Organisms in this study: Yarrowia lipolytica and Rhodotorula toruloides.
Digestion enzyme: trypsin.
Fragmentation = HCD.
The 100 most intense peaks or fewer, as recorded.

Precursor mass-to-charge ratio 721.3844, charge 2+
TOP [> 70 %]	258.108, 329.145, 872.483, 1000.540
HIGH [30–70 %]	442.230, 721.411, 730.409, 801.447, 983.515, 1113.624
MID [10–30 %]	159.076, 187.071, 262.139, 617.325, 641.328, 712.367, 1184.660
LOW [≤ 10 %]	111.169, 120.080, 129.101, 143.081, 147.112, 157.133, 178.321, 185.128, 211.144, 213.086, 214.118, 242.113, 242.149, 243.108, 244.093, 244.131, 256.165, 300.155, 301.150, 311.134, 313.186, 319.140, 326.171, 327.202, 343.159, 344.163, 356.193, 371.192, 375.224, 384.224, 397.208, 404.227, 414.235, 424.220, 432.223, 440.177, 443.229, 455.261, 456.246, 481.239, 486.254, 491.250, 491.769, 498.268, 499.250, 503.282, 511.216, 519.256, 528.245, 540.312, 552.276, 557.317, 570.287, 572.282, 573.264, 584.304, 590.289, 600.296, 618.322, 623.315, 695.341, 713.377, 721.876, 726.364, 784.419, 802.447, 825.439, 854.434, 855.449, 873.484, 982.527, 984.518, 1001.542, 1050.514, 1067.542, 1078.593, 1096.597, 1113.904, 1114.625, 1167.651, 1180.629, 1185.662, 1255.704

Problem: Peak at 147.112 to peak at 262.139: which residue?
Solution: Here the gap is 115.027, a match for aspartate (D) with its residue mass of 115.027.

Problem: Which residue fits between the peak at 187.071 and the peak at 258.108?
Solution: The two peaks differ by 71.037; this matches alanine (A), residue mass 71.037.

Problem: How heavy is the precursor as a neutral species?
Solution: 1440.754 Da; that is (m/z − 1.00728) times 2.

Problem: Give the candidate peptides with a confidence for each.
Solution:
* DAAALQAALNQIDK: almost certain, 99%

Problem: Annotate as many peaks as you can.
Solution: 872.483 (y(8)), 1000.540 (y(9)), 329.145 (b(4)), 258.108 (b(3)), 1113.624 (y(10)), 801.447 (y(7)), 983.515 (y(9)-NH3), 730.409 (y(6)), 442.230 (b(5)), 617.325 (y(5)), 187.071 (b(2)), 1184.660 (y(11)), 262.139 (y(2)), 641.328 (b(7)), 159.076 (a(2)), 712.367 (b(8)), 375.224 (y(3)), 503.282 (y(4)), 873.484 (y(8)+i), 570.287 (b(6)), 1001.542 (y(9)+i), 414.235 (a(5)), 1114.625 (y(10)+i), 982.527 (y(9)-H2O), 313.186 (int ALQ), 147.112 (y(1)), 491.769 (y(9)-H2O^2), 384.224 (int AALQ), 557.317 (y(10)^2), 242.149 (int LQ), 802.447 (y(7)+i), 984.518 (y(9)-NH3+i), 1096.597 (y(10)-NH3), 129.101 (y(1)-H2O), 825.439 (b(9)), 1255.704 (y(12)), 600.296 (y(5)-NH3), 356.193 (int LNQ), 855.449 (y(8)-NH3), 214.118 (int AAA), 327.202 (int AAAL), 1067.542 (b(11)), 311.134 (b(4)-H2O), 243.108 (int NQ), 301.150 (a(4)), 1185.662 (y(11)+i), 157.133 (int AL-CO), 424.220 (b(5)-H2O), 185.128 (int AL), 623.315 (b(7)-H2O), 1180.629 (b(12)), 713.377 (b(8)+i), 143.081 (int AA), 552.276 (b(6)-H2O), 695.341 (b(8)-NH3), 256.165 (int AAL), 1050.514 (b(11)-NH3), 244.131 (y(2)-H2O), 486.254 (y(4)-NH3), 784.419 (y(7)-NH3), 443.229 (b(5)+i)

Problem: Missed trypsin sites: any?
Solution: No missed cleavages.

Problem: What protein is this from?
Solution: Ribosome 60S biogenesis N-terminal-domain containing protein (FGENESH: predicted gene_10.291, A0A0K3CKV2, Rhodotorula toruloides), residues 39 to 52; it is shared, with other genes numbering 2.

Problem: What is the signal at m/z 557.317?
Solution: The peak at m/z 557.317 is the ion y(10)^2, which here means the last 10 residues (LQAALNQIDK), charge 2+.

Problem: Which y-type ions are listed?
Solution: y1, y2, y3, y4, y5, y6, y7, y8, y9, y10, y11 and y12.